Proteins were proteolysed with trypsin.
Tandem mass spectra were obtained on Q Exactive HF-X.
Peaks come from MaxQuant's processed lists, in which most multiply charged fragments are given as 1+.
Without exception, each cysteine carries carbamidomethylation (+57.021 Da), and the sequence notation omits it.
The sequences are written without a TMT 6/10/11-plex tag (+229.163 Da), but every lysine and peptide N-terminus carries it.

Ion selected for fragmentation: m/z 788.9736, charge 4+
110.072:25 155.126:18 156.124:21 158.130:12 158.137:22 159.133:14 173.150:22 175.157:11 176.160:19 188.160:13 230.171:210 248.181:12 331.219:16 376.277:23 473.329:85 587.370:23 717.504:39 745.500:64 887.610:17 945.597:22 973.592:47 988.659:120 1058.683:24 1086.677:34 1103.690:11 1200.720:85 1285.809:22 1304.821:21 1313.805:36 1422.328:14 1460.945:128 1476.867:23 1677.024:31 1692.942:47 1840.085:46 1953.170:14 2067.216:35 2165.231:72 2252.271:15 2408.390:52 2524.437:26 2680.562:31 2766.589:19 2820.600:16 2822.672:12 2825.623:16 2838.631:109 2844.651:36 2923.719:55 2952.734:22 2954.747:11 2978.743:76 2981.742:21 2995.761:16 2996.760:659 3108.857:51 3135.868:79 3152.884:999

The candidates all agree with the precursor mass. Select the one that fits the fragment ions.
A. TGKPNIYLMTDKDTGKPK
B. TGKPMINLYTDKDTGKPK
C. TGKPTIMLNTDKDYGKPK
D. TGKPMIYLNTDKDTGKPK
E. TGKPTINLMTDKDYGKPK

B: TGKPMINLYTDKDTGKPK. Per candidate, the matched b and y ions number 15 for A, 22 for B, 8 for C, 18 for D and 8 for E.

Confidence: 0.99
Annotation: y1 (376.28), y2 (473.33), y4 (887.61), y5 (988.66), y6 (1103.69), y7 (1460.95), y9 (1677.02), y10 (1840.09), y11 (1953.17), y12 (2067.22), y15 (2408.39), y17 (2822.67), b1 (331.22), b3 (745.50), b5 (973.59), b6 (1086.68), b7 (1200.72), b8 (1313.81), b9 (1476.87), b11 (1692.94), b13 (2165.23), b16 (2680.56), a3 (717.50), a5 (945.60), a6 (1058.68), a8 (1285.81), precursor (3152.88), intact tag (230.17)